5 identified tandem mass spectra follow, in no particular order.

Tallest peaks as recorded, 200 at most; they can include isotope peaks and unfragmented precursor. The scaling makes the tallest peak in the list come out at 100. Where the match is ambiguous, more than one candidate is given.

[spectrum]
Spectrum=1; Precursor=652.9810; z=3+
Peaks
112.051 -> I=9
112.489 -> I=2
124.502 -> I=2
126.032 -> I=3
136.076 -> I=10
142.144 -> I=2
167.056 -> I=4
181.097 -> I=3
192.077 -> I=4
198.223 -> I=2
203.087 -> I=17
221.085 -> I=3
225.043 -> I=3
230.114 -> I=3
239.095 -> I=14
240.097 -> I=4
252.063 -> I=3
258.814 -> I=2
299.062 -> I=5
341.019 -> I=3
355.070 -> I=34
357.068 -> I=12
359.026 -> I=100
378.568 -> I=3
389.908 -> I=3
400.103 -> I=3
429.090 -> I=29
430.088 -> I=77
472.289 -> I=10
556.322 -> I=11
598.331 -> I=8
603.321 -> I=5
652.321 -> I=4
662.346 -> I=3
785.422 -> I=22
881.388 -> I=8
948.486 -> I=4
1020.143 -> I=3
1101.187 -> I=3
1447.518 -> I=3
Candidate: RLSAQTQYQNAGS[Phospho]PSLR [probable, 90%]
Bonds covered: 5 of 16; Protein: Uncharacterized protein (A0A913YJ76); Protein's organism: Exaiptasia diaphana; Order not shown by the fragments: R1-Q5, T6-Q7, N10-S13, P14-R17
Annotation: 785.422 is b7+ | 556.322 is b5+ | 136.076 is imm Y | 472.289 is y4+ | 598.331 is y6-H3PO4+ | 881.388 is y8+ | 948.486 is b8+

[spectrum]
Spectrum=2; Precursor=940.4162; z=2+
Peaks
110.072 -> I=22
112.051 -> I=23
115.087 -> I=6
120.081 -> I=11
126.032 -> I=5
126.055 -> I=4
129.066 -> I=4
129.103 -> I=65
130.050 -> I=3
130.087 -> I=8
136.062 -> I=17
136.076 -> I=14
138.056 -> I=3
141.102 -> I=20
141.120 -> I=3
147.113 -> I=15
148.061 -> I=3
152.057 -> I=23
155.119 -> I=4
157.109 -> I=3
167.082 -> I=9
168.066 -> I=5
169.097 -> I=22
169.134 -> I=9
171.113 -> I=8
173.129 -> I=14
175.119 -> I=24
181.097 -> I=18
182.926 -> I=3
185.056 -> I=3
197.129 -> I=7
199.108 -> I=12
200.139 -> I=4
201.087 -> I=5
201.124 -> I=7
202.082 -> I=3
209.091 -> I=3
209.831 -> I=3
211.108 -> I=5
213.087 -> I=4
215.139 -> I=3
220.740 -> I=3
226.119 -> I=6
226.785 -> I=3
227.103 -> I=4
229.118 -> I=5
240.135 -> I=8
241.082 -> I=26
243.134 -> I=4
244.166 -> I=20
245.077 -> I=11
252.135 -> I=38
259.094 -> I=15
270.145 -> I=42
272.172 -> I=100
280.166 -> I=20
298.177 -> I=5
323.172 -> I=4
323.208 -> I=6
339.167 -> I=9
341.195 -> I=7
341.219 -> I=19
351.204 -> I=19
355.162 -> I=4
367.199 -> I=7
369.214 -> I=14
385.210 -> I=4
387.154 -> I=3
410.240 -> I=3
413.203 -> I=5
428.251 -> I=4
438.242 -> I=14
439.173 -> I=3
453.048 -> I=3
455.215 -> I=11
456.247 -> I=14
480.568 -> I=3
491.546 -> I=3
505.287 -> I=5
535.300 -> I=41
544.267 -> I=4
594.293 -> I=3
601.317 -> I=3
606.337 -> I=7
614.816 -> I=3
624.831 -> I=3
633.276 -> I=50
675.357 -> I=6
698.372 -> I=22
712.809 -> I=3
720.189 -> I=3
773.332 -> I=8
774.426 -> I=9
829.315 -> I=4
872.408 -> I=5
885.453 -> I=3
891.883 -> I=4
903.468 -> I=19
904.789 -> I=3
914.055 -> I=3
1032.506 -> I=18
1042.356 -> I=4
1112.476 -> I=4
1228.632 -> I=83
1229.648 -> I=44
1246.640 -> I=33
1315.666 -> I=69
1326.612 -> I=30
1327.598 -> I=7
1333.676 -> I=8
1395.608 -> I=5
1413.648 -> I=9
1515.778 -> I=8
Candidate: APTVSPVEEVS[Phospho]APPS[Phospho]PR [confident, 98%]
Bonds covered: 8 of 16; Protein: Uncharacterized protein (A0A913Y7U2); Protein's organism: Exaiptasia diaphana; Order not shown by the fragments: A1-P2, P6-A12
Annotation: 272.172 is y2+ | 633.276 is y5+ | 270.145 is b3+ | 252.135 is b3-H2O+ | 1246.640 is b13-H3PO4+ | 1326.612 is b13-H2O+ | 175.119 is y1+ | 169.097 is b2+ | 141.102 is a2+ | 280.166 is int. PTV-H2O | 341.219 is a4+ | 351.204 is b4-H2O+ | 456.247 is b5+ | 369.214 is b4+ | 455.215 is int. PVEE | 1413.648 is y13-H3PO4+ | 773.332 is y7-H3PO4+ | 606.337 is y6-H3PO4+ | 1327.598 is b13-H2O+ iso1 | 341.195 is y3-H3PO4+ | 298.177 is int. PTV | 872.408 is y8-H3PO4+ | 413.203 is int. SPVE | 428.251 is a5+ | 385.210 is int. PTVS | 157.109 is y1-H2O+ | 439.173 is y3+

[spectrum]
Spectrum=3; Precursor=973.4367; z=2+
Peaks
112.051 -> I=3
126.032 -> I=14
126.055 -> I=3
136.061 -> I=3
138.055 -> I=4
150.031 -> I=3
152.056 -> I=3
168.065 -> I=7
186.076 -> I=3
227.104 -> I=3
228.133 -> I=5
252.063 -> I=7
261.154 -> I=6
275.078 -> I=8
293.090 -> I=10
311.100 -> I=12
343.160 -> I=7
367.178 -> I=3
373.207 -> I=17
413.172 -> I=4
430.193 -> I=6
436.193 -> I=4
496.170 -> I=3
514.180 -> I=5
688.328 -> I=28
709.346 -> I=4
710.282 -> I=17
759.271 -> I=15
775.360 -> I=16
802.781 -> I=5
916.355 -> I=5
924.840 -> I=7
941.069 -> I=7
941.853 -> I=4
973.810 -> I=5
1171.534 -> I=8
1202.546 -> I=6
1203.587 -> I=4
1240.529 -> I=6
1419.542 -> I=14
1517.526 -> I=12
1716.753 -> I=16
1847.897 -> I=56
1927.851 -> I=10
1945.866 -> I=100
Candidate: TQHS[Phospho]PIQEGISPSQDNK [probable, 90%]
Bonds covered: 6 of 16; Protein: dCMP deaminase (A0A913XIQ5); Protein's organism: Exaiptasia diaphana; Order not shown by the fragments: T1-Q2, S4-I6, Q7-I10, P12-D15, N16-K17
Annotation: 1945.866 is p+ | 688.328 is y6+ | 775.360 is y7+ | 1716.753 is y15+ | 1171.534 is b10+ | 261.154 is y2+ | 1202.546 is y11+ | 1240.529 is b11-H2O+ | 436.193 is b4-H3PO4+ | 367.178 is b3+

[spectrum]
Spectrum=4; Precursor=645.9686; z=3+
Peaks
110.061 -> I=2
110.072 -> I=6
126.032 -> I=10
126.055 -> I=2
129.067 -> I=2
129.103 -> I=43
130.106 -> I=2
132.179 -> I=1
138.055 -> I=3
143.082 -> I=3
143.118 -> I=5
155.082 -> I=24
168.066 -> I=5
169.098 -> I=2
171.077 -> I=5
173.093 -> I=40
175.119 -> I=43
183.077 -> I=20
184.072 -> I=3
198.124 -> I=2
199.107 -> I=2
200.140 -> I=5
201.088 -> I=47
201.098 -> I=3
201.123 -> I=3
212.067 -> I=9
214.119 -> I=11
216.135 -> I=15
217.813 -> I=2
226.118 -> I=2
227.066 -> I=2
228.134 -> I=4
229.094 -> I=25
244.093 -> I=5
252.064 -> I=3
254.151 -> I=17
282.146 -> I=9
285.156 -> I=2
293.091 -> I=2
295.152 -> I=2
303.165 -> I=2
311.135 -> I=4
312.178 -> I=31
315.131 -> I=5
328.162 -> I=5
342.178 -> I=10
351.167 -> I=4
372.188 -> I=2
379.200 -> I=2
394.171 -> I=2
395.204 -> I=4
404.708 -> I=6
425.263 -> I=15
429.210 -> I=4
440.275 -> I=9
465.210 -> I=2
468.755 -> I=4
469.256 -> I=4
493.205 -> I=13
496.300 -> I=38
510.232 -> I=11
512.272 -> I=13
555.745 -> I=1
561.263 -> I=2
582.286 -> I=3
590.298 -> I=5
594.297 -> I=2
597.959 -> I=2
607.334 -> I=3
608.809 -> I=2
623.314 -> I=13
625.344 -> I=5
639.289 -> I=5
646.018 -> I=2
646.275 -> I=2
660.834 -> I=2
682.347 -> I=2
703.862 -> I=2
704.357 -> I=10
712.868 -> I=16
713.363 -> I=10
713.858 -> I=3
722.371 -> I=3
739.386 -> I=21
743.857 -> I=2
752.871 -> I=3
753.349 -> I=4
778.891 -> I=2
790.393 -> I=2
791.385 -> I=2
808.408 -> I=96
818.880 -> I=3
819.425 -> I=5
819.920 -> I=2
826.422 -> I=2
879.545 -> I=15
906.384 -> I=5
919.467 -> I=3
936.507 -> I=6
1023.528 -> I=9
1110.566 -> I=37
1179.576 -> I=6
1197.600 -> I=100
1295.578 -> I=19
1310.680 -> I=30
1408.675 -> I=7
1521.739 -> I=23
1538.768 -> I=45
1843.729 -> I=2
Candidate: EAVNNLSSSKS[Phospho]NEAIHR [confident, 99%]
Bonds covered: 12 of 16; Order not shown by the fragments: E1-A2, S9-K10
Annotation: 1197.600 is y11-H3PO4+ | 808.408 is y7-H3PO4+ | 201.088 is b2+ | 1538.768 is y14-H3PO4+ | 175.119 is y1+ | 173.093 is a2+ | 496.300 is y4+ | 1110.566 is y10-H3PO4+ | 312.178 is y2+ | 1310.680 is y12-H3PO4+ | 229.094 is int. NN | 739.386 is y6+ | 183.077 is b2-H2O+ | 1295.578 is y11+ | 712.868 is y13-H3PO4++ | 216.135 is int. SK | 425.263 is y3+ | 512.272 is y9-H3PO4++ | 623.314 is b6-H2O+ | 214.119 is int. VN | 510.232 is b5-H2O+ | 713.363 is y13-H3PO4++ iso1 | 342.178 is int. NNL | 1023.528 is y9-H3PO4+ | 282.146 is b3-H2O+ | 1408.675 is y12+ | 110.072 is imm H | 404.708 is y7-H3PO4++ | 936.507 is y8-H3PO4+ | 819.425 is y15-H3PO4++ | 625.344 is y5+ | 328.162 is int. VNN | 244.093 is int. NE | 200.140 is int. NL-CO | 639.289 is y11-H2O++ | 315.131 is int. NEA | 906.384 is y7+ | 469.256 is y8-H3PO4++ iso1 | 468.755 is y8-H3PO4++ | 429.210 is int. NNLS | 753.349 is y13-NH3++ | 228.134 is int. NL | 607.334 is y5-H2O+ | 201.098 is int. NN-CO | 818.880 is y14++ | 713.858 is y13-H3PO4++ iso2 | 201.123 is int. LS | 303.165 is int. SSK | 819.920 is y15-H3PO4++ iso1 | 198.124 is int. SK-H2O | 295.152 is y2-NH3+ | 285.156 is int. AVN | 561.263 is y9++

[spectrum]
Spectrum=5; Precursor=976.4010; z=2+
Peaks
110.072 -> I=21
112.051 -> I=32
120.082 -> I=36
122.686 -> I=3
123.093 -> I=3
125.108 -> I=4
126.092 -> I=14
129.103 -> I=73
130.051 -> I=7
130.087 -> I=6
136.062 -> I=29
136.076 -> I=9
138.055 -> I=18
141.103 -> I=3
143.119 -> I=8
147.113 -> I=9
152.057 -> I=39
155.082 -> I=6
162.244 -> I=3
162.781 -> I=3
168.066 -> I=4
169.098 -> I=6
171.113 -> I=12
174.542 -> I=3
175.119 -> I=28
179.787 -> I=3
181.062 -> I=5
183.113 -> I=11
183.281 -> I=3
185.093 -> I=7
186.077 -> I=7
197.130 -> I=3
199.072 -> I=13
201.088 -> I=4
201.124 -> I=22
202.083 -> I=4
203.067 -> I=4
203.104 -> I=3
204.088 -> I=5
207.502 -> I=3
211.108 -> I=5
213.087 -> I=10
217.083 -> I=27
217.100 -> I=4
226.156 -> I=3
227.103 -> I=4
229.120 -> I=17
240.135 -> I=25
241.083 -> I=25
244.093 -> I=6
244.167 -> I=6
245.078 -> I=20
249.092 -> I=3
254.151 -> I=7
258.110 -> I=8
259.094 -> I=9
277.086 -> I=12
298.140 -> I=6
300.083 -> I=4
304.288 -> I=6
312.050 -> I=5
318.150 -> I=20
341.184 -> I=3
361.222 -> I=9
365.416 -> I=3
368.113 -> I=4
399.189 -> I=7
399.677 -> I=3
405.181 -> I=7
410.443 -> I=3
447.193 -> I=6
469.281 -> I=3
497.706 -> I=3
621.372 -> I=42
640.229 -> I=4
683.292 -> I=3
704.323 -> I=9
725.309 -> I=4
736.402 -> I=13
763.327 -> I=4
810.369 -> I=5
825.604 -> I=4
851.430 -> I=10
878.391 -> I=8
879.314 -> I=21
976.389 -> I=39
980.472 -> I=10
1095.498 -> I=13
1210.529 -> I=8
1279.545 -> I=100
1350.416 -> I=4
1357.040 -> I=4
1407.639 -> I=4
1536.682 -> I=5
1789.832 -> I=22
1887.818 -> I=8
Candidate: AVM[Oxidation]EKS[Phospho]DDEDDFLSVR [confident, 99%]
Bonds covered: 11 of 15; Order not shown by the fragments: A1-V2, K5-S6, F12-L13, S14-V15
Annotation: 1279.545 is y11-H3PO4+ | 621.372 is y5+ | 120.082 is imm F | 175.119 is y1+ | 318.150 is b3+ | 1095.498 is y9+ | 736.402 is y6+ | 171.113 is b2+ | 980.472 is y8+ | 851.430 is y7+ | 361.222 is y3+ | 704.323 is y12-H3PO4++ | 1210.529 is y10+ | 143.119 is a2+ | 254.151 is b3-CH4SO+ | 405.181 is int. M[Oxidation]EK | 447.193 is b4+ | 1536.682 is y13-H3PO4+ | 1407.639 is y12-H3PO4+

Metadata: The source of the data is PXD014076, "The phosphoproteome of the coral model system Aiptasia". This one is from Exaiptasia diaphana. Phosphoproteomics of the sea anemone Aiptasia comparing aposymbiotic (symbiont-free) and symbiotic anemones. For digestion, trypsin was used. Fragment peaks have been charge-reduced to 1+ wherever their charge could be determined.